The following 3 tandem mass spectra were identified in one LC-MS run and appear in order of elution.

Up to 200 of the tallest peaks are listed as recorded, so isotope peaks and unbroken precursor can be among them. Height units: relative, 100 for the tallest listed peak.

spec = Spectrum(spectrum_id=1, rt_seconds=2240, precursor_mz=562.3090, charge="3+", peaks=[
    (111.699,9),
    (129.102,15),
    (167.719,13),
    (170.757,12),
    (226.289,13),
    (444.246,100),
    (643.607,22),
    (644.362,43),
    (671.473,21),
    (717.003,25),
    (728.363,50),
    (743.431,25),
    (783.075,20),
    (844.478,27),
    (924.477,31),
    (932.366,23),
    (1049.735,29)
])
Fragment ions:
- 444.25: y4
- 644.36: y6 +TV
- 743.43: y7 +V
- 844.48: y8 +T
- 728.36: b7
- 129.10: y1-H2O
- 924.48: b9-H2O
Possible peptides:
1) KEGNEGLLTVTVPAEK, probability 0.90

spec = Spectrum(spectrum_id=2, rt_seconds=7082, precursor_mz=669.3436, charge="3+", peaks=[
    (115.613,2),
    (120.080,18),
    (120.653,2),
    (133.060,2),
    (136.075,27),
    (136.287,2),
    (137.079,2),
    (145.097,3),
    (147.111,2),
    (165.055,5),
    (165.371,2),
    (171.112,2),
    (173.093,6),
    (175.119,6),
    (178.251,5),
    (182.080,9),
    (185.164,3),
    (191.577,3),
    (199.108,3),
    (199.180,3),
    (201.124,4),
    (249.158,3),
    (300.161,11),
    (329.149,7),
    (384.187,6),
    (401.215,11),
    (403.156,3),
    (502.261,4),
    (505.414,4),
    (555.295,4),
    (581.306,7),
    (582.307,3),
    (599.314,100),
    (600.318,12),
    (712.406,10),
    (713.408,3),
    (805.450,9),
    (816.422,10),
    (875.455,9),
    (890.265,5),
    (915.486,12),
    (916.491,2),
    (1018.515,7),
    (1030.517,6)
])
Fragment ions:
- 175.12: y1 +R
- 401.22: y3 +PE
- 502.26: y4 +T
- 599.31: y5 +P
- 300.16: y5++
- 712.41: y6 +I
- 875.46: y7 +Y
- 816.42: b7
- 915.49: b8 +V
- 1030.52: b9 +D
- 384.19: y3-NH3
- 581.31: y5-H2O
- 199.18: a2
- 171.11: internal-AV
- 199.11: internal-PT
- 136.08: Imm-Y
- 137.08: Imm-Y 13C
- 582.31: y5-H2O 13C
- 600.32: y5 13C
- 713.41: y6 13C
- 916.49: b8 13C
Possible peptides:
1) ILELM(ox)EAVDTYIPTPER, probability 0.99

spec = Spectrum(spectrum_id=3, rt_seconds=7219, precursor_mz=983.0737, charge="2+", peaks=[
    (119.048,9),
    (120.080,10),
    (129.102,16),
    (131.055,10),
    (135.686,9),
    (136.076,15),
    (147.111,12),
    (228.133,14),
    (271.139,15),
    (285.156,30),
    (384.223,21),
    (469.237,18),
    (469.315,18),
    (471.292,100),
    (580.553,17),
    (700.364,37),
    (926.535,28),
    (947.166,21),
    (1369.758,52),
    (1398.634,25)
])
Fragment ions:
- 147.11: y1 +K
- 471.29: y5
- 700.36: y8 +GGD
- 926.54: y10 +LI
- 1369.76: y15
- 384.22: b5
- 129.10: y1-H2O
- 228.13: internal-LGG
- 285.16: internal-LGGG
Possible peptides:
1) VLGGGIVSGSLVLIGGDPGIGK, probability 0.90

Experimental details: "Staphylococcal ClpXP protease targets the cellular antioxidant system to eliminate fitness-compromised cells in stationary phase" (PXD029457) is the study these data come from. The specimen is from Staphylococcus aureus. Digestion was done with trypsin. MS/MS acquired on Orbitrap Fusion Lumos.